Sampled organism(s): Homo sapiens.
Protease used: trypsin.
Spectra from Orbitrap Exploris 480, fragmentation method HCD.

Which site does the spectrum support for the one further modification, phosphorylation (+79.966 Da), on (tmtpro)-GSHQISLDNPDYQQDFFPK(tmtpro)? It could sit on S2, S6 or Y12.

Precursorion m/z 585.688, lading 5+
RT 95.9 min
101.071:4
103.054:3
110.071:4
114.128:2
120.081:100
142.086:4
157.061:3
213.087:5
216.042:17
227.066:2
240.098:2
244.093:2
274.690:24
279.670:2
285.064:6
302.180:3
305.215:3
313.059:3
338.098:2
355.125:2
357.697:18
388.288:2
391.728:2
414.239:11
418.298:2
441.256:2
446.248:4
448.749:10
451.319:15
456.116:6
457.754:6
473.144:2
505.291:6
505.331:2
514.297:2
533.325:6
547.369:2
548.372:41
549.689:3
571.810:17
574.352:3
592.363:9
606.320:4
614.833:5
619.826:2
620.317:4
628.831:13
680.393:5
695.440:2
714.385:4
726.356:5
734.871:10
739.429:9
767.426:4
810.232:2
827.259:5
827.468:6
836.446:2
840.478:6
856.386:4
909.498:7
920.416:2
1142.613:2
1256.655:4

b8^2 at 571.810, b9^2 at 628.831 and b11^2 at 734.871 can be explained by Y12 but not by S6. Placement on Y12 fits b4^2 at 357.697, b8^2 at 571.810 and b9^2 at 628.831; placement on S2 does not. Result: site Y12, (tmtpro)-GSHQISLDNPDY(ph)QQDFFPK(tmtpro).

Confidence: 99%
Peak identities: y1 (451.32), y2 (548.37), y2^2 (274.69), y3 (695.44), b4 (714.39), b4^2 (357.70), b5 (827.47), b5^2 (414.24), b6^2 (457.75), b7^2 (514.30), b8 (1142.61), b8^2 (571.81), b9 (1256.66), b9^2 (628.83), b11^2 (734.87), b12^2 (856.39), b13^2 (920.42), b6-H2O^2 (448.75), b7-H2O^2 (505.29), b9-H2O^2 (619.83), b9-NH3^2 (620.32), b11-NH3^2 (726.36), int(PD) (213.09), int(QD) (244.09), int(PDY(ph)) (456.12), int(PDY(ph)QQD) (827.26), imm(Q) (101.07), imm(H) (110.07), imm(F) (120.08), imm(Y(ph)) (216.04), whole tag (305.22)